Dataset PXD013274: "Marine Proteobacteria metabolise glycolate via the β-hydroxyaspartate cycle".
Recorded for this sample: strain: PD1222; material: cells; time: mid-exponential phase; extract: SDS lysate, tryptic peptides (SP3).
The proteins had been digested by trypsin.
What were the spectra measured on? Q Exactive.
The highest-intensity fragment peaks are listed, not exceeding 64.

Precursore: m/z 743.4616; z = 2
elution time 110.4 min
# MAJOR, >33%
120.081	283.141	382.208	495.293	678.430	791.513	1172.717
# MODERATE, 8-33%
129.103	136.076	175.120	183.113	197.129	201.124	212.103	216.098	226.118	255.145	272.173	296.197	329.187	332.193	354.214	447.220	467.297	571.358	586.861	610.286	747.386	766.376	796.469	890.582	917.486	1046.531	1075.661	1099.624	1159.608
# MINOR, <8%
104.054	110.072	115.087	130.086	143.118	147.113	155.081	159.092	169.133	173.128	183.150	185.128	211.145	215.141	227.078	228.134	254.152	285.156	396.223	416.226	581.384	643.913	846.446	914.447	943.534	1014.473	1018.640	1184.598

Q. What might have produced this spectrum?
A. VTLPGGAVLPLPVPR
How sure: 0.99
Other contenders: none

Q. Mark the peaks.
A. 155.081: internal-PG, 169.133: internal-PV-CO, 173.128: a2, 175.120: y1, 183.113: b2-H2O, 183.150: internal-LP-CO, 197.129: internal-PV, 201.124: b2, 211.145: internal-LP, 212.103: internal-PGG, 215.141: internal-TL, 228.134: internal-GAV, 255.145: y2-NH3, 272.173: y2, 283.141: internal-PGGA, 285.156: internal-GGAV, 296.197: b3-H2O, 354.214: y3-NH3, 382.208: internal-PGGAV, 495.293: internal-PGGAVL, 581.384: y5, 586.861: y12^2+, 678.430: y6, 791.513: y7, 890.582: y8, 1018.640: b11, 1075.661: y11, 1172.717: y12